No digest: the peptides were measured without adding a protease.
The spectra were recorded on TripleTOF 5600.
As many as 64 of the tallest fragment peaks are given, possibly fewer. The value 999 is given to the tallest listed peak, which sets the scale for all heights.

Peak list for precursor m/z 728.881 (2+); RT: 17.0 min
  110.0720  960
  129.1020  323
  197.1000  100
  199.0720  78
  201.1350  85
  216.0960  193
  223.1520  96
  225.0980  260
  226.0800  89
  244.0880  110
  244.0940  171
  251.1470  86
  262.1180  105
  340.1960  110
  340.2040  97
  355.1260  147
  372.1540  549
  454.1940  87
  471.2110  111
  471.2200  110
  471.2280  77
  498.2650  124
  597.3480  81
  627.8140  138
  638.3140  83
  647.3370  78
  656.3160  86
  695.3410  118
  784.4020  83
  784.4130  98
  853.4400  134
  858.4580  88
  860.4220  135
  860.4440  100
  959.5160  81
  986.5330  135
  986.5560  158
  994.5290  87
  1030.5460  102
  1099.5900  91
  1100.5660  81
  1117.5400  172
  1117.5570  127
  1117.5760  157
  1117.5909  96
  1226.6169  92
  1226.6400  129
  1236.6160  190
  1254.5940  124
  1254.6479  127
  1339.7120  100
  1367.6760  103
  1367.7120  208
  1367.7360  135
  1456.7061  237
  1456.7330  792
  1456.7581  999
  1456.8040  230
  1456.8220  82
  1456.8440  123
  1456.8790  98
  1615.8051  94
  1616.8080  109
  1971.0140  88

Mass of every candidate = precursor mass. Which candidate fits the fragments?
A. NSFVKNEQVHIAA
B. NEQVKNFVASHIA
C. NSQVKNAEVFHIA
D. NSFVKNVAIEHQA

Answer: B

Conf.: 99%
Peak annotations: prec = 1456.76 | H immonium = 110.07 | b3 = 372.15 | internal-SH = 225.10 | b12 = 1367.71 | a2 = 216.10 | b11-H2O = 1236.62 | b2 = 244.09 | b3-NH3 = 355.13 | b11++ = 627.81 | b7 = 860.42 | y9 = 986.53 | a11 = 1226.64 | b10 = 1117.56 | b11 = 1254.65 | y5 = 498.27 | b6-H2O = 695.34 | b4 = 471.22 | y3 = 340.20 | internal-NF = 262.12 | b9 = 1030.55 | a12 = 1339.71 | internal-SH-CO = 197.10 | internal-HI-CO = 223.15 | b10-H2O = 1099.59 | b2-H2O = 226.08 | y8 = 858.46 | b4-NH3 = 454.19 | internal-HI = 251.15 | y6 = 597.35 | b8 = 959.52 | b10-NH3 = 1100.57 | b8-H2O++ = 471.23